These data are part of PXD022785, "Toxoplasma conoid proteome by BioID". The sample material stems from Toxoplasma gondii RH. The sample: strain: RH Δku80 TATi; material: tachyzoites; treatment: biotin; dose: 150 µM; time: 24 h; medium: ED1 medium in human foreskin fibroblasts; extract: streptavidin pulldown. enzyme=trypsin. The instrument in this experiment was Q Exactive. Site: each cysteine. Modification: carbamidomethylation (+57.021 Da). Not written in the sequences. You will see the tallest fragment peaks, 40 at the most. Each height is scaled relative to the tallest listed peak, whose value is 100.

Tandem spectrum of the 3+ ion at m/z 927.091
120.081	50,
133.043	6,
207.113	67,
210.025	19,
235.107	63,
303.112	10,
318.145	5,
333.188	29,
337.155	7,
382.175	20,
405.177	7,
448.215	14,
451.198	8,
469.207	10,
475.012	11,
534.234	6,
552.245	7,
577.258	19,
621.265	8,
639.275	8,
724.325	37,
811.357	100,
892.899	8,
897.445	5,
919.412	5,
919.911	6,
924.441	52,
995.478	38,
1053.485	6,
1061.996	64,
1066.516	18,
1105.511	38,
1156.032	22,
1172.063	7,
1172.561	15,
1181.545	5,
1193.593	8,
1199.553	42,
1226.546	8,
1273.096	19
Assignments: y3+ +TGR = 333.188 | y4+ +D = 448.215 | y5+ +E = 577.258 | y6+ +F = 724.325 | y7+ +S = 811.357 | y8+ +L = 924.441 | y9+ +A = 995.478 | y10+ +A = 1066.516 | y11+ +C = 1226.546 | y20++ = 1061.996 | y21++ +S = 1105.511 | y22++ +T = 1156.032 | y23++ +S = 1199.553 | b2+ +SF = 235.107 | b3+ +F = 382.175 | b4+ +S = 469.207 | b11+ = 1193.593 | b17++ = 892.899 | y20-NH3++ = 1053.485 | b4-H2O+ = 451.198 | b5-H2O+ = 552.245 | b6-H2O+ = 639.275 | b18-H2O++ = 919.412 | b18-NH3++ = 919.911 | a2+ = 207.113 | internal CAA = 303.112 | imm. F = 120.081 | imm. C(cam) = 133.043
Peptide candidates: {"SFFSTSPSRPVSSGECAALSFEDTGR": 0.99}
Calculated monoisotopic mass: 2778.2555 Da
Share of listed intensity explained: 87%
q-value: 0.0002
Observed mass: 2778.251 Da
Order not shown by the fragments: S1-F2, P7-V11, S12-E15, T24-R26